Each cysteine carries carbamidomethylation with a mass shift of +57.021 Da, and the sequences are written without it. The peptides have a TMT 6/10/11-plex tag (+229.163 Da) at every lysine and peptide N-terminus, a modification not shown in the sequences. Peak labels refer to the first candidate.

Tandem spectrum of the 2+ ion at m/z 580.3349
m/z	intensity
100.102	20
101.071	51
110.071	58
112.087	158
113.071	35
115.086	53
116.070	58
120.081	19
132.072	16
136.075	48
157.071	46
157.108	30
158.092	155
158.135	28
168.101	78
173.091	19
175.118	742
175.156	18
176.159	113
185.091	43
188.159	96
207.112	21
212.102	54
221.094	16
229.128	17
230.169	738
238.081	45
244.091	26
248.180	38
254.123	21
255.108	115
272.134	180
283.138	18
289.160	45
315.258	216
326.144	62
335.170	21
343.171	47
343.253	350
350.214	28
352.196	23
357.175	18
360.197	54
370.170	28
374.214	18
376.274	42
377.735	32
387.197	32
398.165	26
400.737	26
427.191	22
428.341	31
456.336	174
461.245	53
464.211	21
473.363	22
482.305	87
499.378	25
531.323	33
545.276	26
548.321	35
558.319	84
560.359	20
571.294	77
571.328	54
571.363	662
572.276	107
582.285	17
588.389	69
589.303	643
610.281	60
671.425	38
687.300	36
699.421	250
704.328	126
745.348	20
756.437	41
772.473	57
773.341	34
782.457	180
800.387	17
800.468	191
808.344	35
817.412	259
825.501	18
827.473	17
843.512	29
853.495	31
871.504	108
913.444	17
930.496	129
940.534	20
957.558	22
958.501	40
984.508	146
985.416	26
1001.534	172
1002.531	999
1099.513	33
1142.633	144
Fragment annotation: 175.118 [y1], 289.160 [y2], 360.197 [y3], 461.245 [y4], 589.303 [y5], 704.328 [y6], 817.412 [y7], 343.253 [b1], 456.336 [b2], 571.363 [b3], 699.421 [b4], 800.468 [b5], 871.504 [b6], 157.108 [y1-H2O], 158.092 [y1-NH3], 272.134 [y2-NH3], 343.171 [y3-NH3], 571.294 [y5-H2O], 572.276 [y5-NH3], 687.300 [y6-NH3], 800.387 [y7-NH3], 782.457 [b5-H2O], 853.495 [b6-H2O], 315.258 [a1], 428.341 [a2], 671.425 [a4], 772.473 [a5], 843.512 [a6], 571.328 [p-H2O 2+], 173.091 [int(TA)], 244.091 [int(DQ)], 357.175 [int(LDQ)], 101.071 [immonium Q], 112.087 [immonium R-NH3], 230.169 [tag ion]
Peptide call: LLDQTANR
Estimated probability: 99%
Runners-up: none found
Modifications: only the fixed ones
Calculated monoisotopic mass: 1158.6560 Da
Mass error: -0.6 ppm
Intensity explained: 61%
Bonds covered: 7 of 7
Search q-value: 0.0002
Source protein: PH domain-containing protein (NEMVEDRAFT_v1g239456, A7RMV2)
Position in protein: 240-247
Species: Nematostella vectensis
Neutral mass: 1158.655 Da
Residues the ladder does not order: none

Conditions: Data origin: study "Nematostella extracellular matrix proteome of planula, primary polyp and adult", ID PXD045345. Origin (species): Nematostella vectensis. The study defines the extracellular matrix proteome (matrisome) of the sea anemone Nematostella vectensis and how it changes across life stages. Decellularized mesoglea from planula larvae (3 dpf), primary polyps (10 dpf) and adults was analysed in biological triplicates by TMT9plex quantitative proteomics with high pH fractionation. The sample: material: decellularized mesoglea (extracellular matrix). Cleavage enzyme: trypsin. Spectra were acquired on Q Exactive.